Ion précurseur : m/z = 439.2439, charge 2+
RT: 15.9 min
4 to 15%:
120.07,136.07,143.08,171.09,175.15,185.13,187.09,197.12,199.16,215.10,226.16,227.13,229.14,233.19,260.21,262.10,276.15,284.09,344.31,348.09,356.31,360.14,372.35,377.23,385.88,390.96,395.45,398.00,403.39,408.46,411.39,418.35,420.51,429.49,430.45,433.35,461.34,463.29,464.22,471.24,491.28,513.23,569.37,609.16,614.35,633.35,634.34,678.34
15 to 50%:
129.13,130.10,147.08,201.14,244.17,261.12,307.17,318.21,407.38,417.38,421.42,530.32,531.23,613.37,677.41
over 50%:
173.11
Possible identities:
#1 SLM(+15.99)IVGNK [99%]
Modifications: oxidation on M3
Error: -0.7 ppm
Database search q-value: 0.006
Protein: Peptidase S74 domain-containing protein (Ccel_1515, B8I241)
Residues: 662-669
Taxon: Ruminiclostridium cellulolyticum
Measured neutral mass: 876.473 Da
Peak labels: 129.13 y1-H2O; 147.08 y1; 173.11 a2; 201.14 b2; 244.17 y2-NH3; 261.12 y2; 318.21 y3; 348.09 b3; 417.38 y4; 418.35 y4 13C; 430.45 prec-H2O(2+); 461.34 b4; 530.32 y5; 677.41 y6; 678.34 y6 13C

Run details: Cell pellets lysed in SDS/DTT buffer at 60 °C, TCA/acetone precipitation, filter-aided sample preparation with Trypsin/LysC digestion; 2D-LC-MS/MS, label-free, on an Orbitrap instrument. Sample details: organism: Ruminiclostridium cellulolyticum + Desulfovibrio vulgaris + Methanospirillum hungatei + Methanosaeta concilii; strain: H10 + Hildenborough + JF-1 + GP6; material: cells (quad-culture cell pellet); medium: modified VM medium with 10 g/L cellulose. Proteins were digested with trypsin. Instrument: LTQ Orbitrap Elite; fragmentation: HCD. The fragment scans are low resolution (about ±0.5 m/z).